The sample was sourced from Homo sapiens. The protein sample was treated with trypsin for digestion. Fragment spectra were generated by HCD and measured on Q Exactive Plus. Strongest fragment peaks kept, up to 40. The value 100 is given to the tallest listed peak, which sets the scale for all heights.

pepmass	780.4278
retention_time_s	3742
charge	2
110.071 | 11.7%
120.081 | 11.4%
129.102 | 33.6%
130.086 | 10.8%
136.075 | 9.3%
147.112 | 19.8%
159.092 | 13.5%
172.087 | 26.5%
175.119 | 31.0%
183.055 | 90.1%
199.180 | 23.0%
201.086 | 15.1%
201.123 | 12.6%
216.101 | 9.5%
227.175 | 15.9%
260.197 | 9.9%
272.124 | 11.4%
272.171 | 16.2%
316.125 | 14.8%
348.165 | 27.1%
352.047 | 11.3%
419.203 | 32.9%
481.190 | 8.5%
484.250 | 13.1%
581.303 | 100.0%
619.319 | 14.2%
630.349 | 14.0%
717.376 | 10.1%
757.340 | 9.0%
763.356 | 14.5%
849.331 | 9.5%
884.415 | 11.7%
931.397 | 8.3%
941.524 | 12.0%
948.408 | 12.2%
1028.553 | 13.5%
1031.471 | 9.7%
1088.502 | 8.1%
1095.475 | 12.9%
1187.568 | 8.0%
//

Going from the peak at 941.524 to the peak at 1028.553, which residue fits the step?
The observed gap, 87.029, agrees with the residue mass of serine (S), 87.032.

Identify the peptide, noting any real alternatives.
(-17.03)-QVHALSPEENVIIK
ID confidence: 99%

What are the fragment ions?
y(1) 147.112
y(2) 260.197
y(8) 941.524
y(9) 1028.553
b(3) 348.165
b(4) 419.203
b(6) 619.319
b(10) 1088.502
b(11) 1187.568
y(1)-H2O 129.102
y(1)-NH3 130.086
imm H 110.071

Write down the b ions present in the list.
b3, b4, b6, b10 and b11.

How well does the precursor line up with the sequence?
A theoretical m/z of 780.4250 puts the error at +3.5 ppm.

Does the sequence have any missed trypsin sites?
Count: 0.

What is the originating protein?
DNA damage-regulated autophagy modulator protein 2 (DRAM2, Q6UX65), residues 77 to 90.